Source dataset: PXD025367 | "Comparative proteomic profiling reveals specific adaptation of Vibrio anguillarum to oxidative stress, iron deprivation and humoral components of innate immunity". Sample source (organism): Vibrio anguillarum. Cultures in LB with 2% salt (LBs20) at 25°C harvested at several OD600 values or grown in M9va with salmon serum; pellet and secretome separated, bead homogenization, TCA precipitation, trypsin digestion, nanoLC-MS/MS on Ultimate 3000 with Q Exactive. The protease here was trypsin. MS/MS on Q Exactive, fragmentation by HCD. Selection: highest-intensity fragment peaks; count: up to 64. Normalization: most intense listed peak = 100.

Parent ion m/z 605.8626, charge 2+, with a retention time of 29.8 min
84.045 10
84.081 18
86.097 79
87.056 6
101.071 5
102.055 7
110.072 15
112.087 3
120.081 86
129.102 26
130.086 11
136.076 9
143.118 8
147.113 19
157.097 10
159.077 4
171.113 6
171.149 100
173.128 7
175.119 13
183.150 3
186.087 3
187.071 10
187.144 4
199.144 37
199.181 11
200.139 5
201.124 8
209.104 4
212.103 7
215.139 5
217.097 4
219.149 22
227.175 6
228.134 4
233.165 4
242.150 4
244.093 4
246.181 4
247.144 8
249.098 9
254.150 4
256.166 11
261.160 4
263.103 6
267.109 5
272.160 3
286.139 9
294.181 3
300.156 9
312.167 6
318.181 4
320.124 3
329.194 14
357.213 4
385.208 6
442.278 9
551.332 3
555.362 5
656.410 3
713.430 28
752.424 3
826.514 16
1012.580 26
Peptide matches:
* VVGQ(deam)LGTILGPR (prob. 99%)
Molecular formula: C54H95N15O16
Monoisotopic mass: 1209.7081 Da
Bonds covered: 9 of 11
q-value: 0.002
Order not fixed by the main ion series: G10-P11
Ions assigned: L/I immonium = 86.097, R-NH3 immonium = 112.087, internal VG-CO = 129.102, internal LG-CO = 143.118, internal VG = 157.097, internal GT = 159.077, internal LG = 171.113, a2 = 171.149, y1 = 175.119, internal GQ(deam) = 187.071, internal TI-CO = 187.144, b2 = 199.144, internal IL-CO = 199.181, internal TI = 215.139, internal IL = 227.175, internal LGT-H2O = 254.150, b3 = 256.166, internal LGT = 272.160, internal VGQ(deam) = 286.139, internal GQ(deam)L = 300.156, y3-NH3 = 312.167, y3 = 329.194, a4 = 357.213, b4 = 385.208, y4 = 442.278, y5 = 555.362, y6 = 656.410, y7 = 713.430, b8-NH3 = 752.424, y8 = 826.514, y10 = 1012.580